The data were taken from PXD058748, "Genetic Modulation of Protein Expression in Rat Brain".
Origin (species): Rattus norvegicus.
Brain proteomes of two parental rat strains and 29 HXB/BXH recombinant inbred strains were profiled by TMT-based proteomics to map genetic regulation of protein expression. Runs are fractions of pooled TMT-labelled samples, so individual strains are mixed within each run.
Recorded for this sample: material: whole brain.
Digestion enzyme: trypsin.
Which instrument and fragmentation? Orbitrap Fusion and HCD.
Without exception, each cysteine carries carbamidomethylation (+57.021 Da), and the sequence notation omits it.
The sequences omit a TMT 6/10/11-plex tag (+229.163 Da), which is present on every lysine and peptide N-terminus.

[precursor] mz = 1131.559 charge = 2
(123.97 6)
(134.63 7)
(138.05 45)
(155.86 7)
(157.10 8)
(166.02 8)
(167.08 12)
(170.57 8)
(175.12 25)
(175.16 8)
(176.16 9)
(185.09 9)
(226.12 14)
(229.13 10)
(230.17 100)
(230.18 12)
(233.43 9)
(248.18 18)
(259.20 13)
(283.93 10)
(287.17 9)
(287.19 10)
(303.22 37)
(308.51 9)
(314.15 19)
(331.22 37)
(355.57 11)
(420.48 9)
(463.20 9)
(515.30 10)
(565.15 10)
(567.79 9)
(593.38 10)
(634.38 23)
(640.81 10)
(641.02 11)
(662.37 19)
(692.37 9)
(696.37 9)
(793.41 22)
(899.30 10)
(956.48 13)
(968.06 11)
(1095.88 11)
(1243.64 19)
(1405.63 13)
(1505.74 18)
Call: TPSFMYPQGTSSSQM[Oxidation]VLR
Confidence in the match: 85%
Competing matches: none of these (prob. 15%)
Modified residues: oxidation on M15
Molecular formula: C95[13C]4H157N24[15N]O31S2
Theoretical neutral mass: 2261.1023 Da
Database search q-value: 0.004
Taxon: Rattus norvegicus
Neutral mass: 2261.103 Da
Residues whose order the peaks leave open: P2-S3, P7-L17
Marked peaks: {"175.12": "y(1)", "230.17": "tag ion", "303.22": "a(1)", "331.22": "b(1)", "463.20": "PSFM internal", "515.30": "b(3)", "634.38": "a(4)", "662.37": "b(4)", "793.41": "b(5)", "956.48": "b(6)"}